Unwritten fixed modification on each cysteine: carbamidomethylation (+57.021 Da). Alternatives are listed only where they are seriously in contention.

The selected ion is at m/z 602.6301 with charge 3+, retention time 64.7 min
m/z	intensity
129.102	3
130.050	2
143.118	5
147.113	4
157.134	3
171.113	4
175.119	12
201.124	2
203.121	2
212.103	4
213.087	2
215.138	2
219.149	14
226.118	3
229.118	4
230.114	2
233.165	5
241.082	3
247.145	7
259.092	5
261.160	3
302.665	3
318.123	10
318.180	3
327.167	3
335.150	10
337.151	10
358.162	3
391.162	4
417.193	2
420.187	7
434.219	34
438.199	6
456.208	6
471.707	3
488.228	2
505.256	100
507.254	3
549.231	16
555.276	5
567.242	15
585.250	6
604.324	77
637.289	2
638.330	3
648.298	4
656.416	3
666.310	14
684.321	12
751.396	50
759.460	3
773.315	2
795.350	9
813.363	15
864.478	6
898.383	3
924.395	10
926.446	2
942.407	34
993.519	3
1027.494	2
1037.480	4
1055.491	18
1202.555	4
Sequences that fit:
1) EPQTEVEELFVAVCR	secure
Elemental formula: C78H124N20O27S
Monoisotopic mass: 1804.8666 Da
Precursor mass error: +1.1 ppm
Matched intensity: 88%
Backbone bonds with an ion: 11 of 14
Source protein: Macrodomain Ori protein (GPY51_10090, A0A6L9JJ50)
Position in protein: 51-65
Taxon: Photorhabdus laumondii
Measured neutral mass: 1804.868 Da
Marked peaks: y1 at 175.119, y2 at 335.150, y3 at 434.219, y4 at 505.256, y5 at 604.324, y5^2 at 302.665, y6 at 751.396, y7 at 864.478, y8 at 993.519, b4 at 456.208, b5 at 585.250, b6 at 684.321, b7 at 813.363, b8 at 942.407, b9 at 1055.491, b10 at 1202.555, y2-17 at 318.123, y3-17 at 417.193, y4-17 at 488.228, b3-18 at 337.151, b4-18 at 438.199, b5-18 at 567.242, b6-18 at 666.310, b7-18 at 795.350, b8-18 at 924.395, b9-18 at 1037.480, a3 at 327.167, a9 at 1027.494, VA-28 internal at 143.118, VA internal at 171.113, EV-28 internal at 201.124, QT-18 internal at 212.103, FV-28 internal at 219.149, PQ internal at 226.118, EV internal at 229.118, QT internal at 230.114, LF-28 internal at 233.165, EE-18 internal at 241.082, FV internal at 247.145, EE internal at 259.092, LF internal at 261.160, FVA internal at 318.180, EVE internal at 358.162, PQTEV internal at 555.276

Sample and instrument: The specimen is from Photorhabdus laumondii. Proteins were proteolysed with trypsin. Instrument = Q Exactive.